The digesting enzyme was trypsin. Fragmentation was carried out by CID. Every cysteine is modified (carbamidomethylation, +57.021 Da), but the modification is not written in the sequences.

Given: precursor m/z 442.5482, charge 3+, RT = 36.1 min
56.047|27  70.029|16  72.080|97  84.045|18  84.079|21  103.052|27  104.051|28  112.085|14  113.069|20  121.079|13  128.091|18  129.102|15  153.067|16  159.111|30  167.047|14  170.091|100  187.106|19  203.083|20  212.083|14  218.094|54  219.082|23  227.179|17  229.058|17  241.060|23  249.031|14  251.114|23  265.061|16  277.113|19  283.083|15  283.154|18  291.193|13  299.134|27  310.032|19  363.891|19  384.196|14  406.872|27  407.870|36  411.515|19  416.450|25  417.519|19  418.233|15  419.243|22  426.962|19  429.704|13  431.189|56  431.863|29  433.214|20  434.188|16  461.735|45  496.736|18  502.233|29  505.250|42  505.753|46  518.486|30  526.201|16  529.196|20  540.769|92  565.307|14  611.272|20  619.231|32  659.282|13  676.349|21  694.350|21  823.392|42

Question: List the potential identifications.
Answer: NMASVEEFRDK
Probability: 99%
Also possible: nothing close

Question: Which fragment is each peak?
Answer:
mz,ion
72.08,Imm-V
84.05,Imm-E-H2O
104.05,Imm-M
112.09,Imm-R-NH3
129.10,y_1-H2O
218.09,a_2
283.15,y_4++
461.74,y_7++
496.74,y_8-NH3++
505.25,y_8++
505.75,y_8++ isotope
540.77,y_9++
565.31,y_4
694.35,y_5
823.39,y_6

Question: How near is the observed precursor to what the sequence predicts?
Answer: The theoretical value, m/z 442.5433, yields a relative error of +11.0 ppm.

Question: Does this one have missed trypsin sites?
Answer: Count: 1. Location: after R9.

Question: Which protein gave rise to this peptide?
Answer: ABC transporter substrate-binding protein (oppA, I3R270), residues 317 to 327.